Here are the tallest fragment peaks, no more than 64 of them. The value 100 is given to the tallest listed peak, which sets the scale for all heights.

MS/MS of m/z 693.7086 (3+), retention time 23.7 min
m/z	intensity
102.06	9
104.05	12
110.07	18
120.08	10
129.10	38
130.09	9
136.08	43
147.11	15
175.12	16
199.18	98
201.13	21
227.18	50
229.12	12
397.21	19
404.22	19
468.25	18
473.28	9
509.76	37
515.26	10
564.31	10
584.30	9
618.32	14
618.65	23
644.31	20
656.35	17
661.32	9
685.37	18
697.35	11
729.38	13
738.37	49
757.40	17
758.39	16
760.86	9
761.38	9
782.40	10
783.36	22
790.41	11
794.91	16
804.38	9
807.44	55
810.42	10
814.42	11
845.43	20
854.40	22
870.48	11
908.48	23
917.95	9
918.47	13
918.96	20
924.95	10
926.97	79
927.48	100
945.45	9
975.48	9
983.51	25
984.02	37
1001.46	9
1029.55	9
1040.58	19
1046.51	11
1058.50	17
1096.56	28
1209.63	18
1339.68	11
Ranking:
1. ILYTLHELGMTPNKAYSK [firm]
PTMs: none; Precursor mass error: +8.1 ppm; Share of listed intensity explained: 69%; Backbone bonds with an ion: 14 of 17; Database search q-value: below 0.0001; Protein match: DNA gyrase subunit A (gyrA, A0A8S0Y1R4); Residues: 50-67; Organism: Acididesulfobacillus acetoxydans; Neutral mass: 2078.104 Da; Residues the ladder does not order: H6-E7, N13-K14, Y16-S17
Fragment assignments:
y1+	147.11
y3+	397.21
y4+	468.25
y7+	807.44
y7++	404.22
y8+	908.48
y10+	1096.56
y11+	1209.63
y13++	738.37
y14++	794.91
y15++	845.43
y16++	926.97
y16+++	618.32
y17++	983.51
b2+	227.18
b7+	870.48
b9+	1040.58
b12++	685.37
y1-H2O+	129.10
y1-NH3+	130.09
y7-NH3+	790.41
y12-NH3++	661.32
y16-NH3++	918.47
b4-H2O+	473.28
a2+	199.18
YTLH internal	515.26
imm. E	102.06
imm. M	104.05
imm. H	110.07
imm. Y	136.08
y16+++ iso1	618.65
y16++ iso1	927.48
y17++ iso1	984.02

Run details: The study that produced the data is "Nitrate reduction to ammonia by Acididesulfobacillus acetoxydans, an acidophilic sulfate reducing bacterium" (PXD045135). Organism(s): Acididesulfobacillus acetoxydans. Experimental condition: strain: DSM 29876; material: cells; medium: anoxic basal medium with glycerol and yeast extract; time: mid-exponential phase; treatment: nitrate as electron acceptor (20 mM nitrate). enzyme=trypsin. Instrument: Orbitrap Exploris 480 (fragmentation by HCD).